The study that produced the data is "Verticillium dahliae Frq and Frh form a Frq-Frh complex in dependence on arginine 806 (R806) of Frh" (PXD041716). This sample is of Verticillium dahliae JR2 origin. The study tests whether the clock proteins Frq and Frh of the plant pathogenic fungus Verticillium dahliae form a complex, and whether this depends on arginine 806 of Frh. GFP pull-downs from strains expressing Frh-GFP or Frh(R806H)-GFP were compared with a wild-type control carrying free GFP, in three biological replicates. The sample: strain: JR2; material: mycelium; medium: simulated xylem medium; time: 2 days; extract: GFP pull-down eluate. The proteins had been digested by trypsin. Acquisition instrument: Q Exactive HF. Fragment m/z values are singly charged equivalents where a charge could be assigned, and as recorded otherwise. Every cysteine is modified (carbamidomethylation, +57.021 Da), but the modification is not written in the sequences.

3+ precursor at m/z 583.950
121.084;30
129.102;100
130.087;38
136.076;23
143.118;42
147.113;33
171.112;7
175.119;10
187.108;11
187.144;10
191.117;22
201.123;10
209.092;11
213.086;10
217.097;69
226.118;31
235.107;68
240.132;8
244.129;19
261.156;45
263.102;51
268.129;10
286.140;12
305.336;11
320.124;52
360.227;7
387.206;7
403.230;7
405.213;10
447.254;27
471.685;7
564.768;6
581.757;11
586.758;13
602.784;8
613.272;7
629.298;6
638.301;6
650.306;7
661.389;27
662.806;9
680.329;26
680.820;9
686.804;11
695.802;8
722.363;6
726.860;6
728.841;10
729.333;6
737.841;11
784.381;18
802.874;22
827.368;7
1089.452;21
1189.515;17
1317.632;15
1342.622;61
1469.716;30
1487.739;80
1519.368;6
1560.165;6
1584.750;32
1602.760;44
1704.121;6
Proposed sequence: FDGILGLGYDTISVNK with a calcium ion in place of two protons (+37.947 Da) (unlocalised)
Match confidence: good
Other contenders: -
Protein: Peptidase A1 domain-containing protein (BJF96_g4159, A0A2J8CLK8) | Location: 187-202 | Organism: Verticillium dahliae | Measured neutral mass: 1748.828 Da
Interpreted peaks:
- y1-H2O, 129.102
- y1-NH3, 130.087
- imm(Y), 136.076
- internal GI-CO, 143.118
- y1, 147.113
- internal GI, 171.112
- internal SV, 187.108
- internal IS, 201.123
- a2, 235.107
- y2-NH3, 244.129
- y2, 261.156
- b2, 263.102
- internal DGI, 286.140
- b3, 320.124
- y3, 360.227
- y4, 447.254
- y11++, 602.784
- y12-H2O++, 650.306
- y6, 661.389
- b10, 1089.452
- y12, 1317.632
- y14-H2O, 1469.716
- y14, 1487.739
- y15-H2O, 1584.750
- y15, 1602.760